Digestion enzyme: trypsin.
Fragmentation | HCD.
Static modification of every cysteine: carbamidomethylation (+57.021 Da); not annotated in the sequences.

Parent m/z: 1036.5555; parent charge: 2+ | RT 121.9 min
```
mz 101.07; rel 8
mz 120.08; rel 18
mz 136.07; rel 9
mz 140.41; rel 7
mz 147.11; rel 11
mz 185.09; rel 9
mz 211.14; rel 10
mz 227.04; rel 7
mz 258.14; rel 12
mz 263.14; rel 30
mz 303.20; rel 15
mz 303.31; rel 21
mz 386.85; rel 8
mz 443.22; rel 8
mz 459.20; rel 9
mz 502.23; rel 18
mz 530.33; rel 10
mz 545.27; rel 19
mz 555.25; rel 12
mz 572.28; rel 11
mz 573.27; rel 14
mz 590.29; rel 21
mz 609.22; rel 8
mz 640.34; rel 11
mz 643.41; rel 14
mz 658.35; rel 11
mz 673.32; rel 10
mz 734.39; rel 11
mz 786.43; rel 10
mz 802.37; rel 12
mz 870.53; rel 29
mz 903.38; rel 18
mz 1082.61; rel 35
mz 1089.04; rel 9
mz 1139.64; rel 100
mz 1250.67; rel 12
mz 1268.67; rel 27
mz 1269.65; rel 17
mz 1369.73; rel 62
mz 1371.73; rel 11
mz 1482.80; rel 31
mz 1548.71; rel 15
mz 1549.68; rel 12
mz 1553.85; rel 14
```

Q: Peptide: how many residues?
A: Length: 21 residues.

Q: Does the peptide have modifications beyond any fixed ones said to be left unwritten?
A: No, none to report.

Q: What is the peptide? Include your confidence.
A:
1. IGSFNALTEGPDGGLLNLGVK - 99%

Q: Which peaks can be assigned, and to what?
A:
  147.11 y1
  303.20 y3
  530.33 y5
  643.41 y6
  870.53 y9
  1082.61 y11
  1139.64 y12
  1268.67 y13
  1369.73 y14
  1482.80 y15
  1553.85 y16
  258.14 b3
  590.29 b6
  1250.67 y13-H2O
  502.23 b5-NH3
  572.28 b6-H2O
  573.27 b6-NH3
  120.08 immonium F

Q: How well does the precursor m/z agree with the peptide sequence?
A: The m/z calculates to 1036.5548, so the error is +0.7 ppm.